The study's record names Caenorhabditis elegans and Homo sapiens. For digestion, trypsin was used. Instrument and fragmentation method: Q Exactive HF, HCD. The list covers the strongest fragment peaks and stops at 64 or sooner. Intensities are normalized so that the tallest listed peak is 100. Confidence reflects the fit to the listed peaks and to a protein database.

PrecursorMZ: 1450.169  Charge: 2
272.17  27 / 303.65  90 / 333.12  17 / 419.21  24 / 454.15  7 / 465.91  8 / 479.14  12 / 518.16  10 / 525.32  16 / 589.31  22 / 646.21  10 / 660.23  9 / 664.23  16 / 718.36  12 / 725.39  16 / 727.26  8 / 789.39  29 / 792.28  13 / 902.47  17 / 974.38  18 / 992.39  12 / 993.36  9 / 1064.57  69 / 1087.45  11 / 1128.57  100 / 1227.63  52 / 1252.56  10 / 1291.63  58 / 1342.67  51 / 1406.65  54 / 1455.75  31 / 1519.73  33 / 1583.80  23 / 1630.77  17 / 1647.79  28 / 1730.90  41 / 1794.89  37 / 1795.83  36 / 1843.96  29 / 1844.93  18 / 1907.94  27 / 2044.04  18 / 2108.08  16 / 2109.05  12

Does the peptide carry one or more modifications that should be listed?
Modified: yes (oxidation on M4 and oxidation on M23).

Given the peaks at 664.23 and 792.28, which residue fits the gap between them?
A gap of 128.05 fits glutamine (Q), residue mass 128.06.

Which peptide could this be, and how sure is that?
DSEM[Oxidation]GQQSLLFQIDYPEIAEGIM[Oxidation]PR
Chance of being right: 0.99

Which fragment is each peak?
y2 272.17, internal M[Oxidation]GQ 333.12, y3 419.21, b4 479.14, b5-18 518.16, y5-64 525.32, y5 589.31, b6-18 646.21, b6 664.23, y6 718.36, y7-64 725.39, y7 789.39, b7 792.28, y8 902.47, b9-18 974.38, b9 992.39, y10-64 1064.57, y10 1128.57, y11-64 1227.63, b11 1252.56, y11 1291.63, y12-64 1342.67, y12 1406.65, y13-64 1455.75, y13 1519.73, y14-64 1583.80, y14-17 1630.77, y14 1647.79, y15 1794.89, y16-64 1843.96, y16 1907.94, y18 2108.08

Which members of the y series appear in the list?
y2, y3, y5, y6, y7, y8, y10, y11, y12, y13, y14, y15, y16 and y18.